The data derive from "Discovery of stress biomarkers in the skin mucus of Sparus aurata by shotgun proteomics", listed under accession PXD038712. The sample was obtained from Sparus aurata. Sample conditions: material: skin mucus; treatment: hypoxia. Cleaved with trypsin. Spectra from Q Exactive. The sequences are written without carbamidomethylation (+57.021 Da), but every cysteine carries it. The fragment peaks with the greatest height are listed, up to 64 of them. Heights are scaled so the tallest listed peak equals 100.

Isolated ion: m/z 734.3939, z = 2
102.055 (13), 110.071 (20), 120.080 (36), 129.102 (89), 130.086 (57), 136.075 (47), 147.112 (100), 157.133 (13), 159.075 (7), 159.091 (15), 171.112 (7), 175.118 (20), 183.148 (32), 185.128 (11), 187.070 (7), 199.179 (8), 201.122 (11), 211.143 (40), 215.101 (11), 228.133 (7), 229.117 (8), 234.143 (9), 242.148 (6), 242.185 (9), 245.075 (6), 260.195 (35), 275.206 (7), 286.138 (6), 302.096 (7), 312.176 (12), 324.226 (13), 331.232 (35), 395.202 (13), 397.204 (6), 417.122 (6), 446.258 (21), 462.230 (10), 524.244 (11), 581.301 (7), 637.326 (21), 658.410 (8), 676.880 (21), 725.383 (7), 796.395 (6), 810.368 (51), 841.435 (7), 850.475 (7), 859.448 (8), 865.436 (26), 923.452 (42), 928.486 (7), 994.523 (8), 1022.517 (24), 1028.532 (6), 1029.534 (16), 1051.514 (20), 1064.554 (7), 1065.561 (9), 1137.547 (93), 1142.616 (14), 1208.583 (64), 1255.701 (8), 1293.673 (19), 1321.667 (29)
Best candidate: (-17.03)-QEALRNDLVDALK
ID confidence: 99%
Modifications: cyclisation to pyroglutamate on the N-terminus; Chemical formula: C63H106N18O22; Precursor mass error: +0.2 ppm; Share of listed intensity explained: 61%; Cleavages seen: 7 of 12; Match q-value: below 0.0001; Residues whose order the peaks leave open: Q1-R5, N6-D7
Marked peaks:
102.055  E immonium
129.102  y1-H2O
130.086  y1-NH3
147.112  y1
157.133  int AL-CO
159.075  int DA-CO
185.128  int AL
187.070  int DA
201.122  int DL-CO
215.101  int VD
229.117  int DL
242.185  y2-H2O
260.195  y2
286.138  int VDA
331.232  y3
446.258  y4
462.230  b8^2+
581.301  b5
658.410  y6
725.383  prec-H2O^2+
810.368  b7
923.452  b8
994.523  a9
1022.517  b9
1137.547  b10
1208.583  b11
1293.673  a12
1321.667  b12